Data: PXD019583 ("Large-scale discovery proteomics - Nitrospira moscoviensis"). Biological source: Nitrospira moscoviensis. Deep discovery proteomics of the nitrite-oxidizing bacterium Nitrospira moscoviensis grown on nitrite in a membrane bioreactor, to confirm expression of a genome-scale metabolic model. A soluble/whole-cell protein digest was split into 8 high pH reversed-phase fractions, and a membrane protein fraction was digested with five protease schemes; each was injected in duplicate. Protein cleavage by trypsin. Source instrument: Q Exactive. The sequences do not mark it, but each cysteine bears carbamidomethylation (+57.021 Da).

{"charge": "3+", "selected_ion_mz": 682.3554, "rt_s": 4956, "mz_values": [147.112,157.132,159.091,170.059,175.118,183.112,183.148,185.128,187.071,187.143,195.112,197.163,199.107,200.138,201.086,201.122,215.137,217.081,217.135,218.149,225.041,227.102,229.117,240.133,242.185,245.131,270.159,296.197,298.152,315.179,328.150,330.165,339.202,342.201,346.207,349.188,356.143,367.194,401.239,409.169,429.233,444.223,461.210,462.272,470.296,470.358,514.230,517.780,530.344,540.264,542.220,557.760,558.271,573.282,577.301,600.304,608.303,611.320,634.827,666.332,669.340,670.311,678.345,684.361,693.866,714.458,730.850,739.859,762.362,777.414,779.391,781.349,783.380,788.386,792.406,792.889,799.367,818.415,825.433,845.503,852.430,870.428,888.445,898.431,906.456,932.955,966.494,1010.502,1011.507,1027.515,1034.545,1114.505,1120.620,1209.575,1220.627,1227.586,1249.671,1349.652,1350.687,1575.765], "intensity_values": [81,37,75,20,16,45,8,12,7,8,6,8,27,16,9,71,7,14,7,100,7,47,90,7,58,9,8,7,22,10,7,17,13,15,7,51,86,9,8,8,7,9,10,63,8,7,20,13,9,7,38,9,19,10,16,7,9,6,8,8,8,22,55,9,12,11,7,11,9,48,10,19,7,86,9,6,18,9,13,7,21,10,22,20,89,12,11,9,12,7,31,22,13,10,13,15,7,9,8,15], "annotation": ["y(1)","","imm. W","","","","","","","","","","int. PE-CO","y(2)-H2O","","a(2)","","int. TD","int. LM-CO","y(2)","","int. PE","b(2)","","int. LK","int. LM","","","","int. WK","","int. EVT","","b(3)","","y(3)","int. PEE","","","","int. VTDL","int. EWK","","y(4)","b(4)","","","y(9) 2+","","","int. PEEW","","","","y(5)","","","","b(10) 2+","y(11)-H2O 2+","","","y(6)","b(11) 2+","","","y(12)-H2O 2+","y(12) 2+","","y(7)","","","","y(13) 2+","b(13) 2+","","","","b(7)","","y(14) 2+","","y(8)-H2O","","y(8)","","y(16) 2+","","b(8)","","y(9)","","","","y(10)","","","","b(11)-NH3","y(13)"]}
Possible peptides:
1) LDLKPEEWKEVTDLMAK: 99%
Calculated monoisotopic mass: 2044.0551 Da
Precursor error: -5.2 ppm
Cleavages seen: 15 of 16
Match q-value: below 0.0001
Taxon: Nitrospira moscoviensis
Stretches of unproven order: none